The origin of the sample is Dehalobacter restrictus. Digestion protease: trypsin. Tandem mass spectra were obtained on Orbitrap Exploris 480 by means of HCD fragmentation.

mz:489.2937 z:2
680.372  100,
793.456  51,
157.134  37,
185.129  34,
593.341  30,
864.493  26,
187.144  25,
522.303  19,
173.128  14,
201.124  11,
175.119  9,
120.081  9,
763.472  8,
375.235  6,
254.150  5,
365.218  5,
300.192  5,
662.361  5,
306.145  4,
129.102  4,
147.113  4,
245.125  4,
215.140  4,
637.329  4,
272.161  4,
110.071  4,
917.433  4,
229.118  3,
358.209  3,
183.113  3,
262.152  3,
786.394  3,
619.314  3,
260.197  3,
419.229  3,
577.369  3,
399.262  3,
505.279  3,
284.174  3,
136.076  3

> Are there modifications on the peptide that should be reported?
No, there is none to report.

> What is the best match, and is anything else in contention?
LAISAFLSR, confident

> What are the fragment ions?
175.12 (y1 +R), 262.15 (y2 +S), 375.24 (y3 +L), 522.30 (y4 +F), 593.34 (y5 +A), 680.37 (y6 +S), 793.46 (y7 +I), 864.49 (y8 +A), 185.13 (b2 +LA), 245.13 (y2-NH3), 358.21 (y3-NH3), 505.28 (y4-NH3), 662.36 (y6-H2O), 157.13 (a2), 173.13 (internal-IS-CO), 183.11 (internal-IS-H2O), 201.12 (internal-IS), 254.15 (internal-AIS-H2O), 272.16 (internal-AIS), 306.15 (internal-SAF), 419.23 (internal-ISAF), 120.08 (Imm-F)

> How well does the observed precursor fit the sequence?
Referenced to the computed m/z of 489.2926, the error is +2.3 ppm.

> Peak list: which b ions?
b2.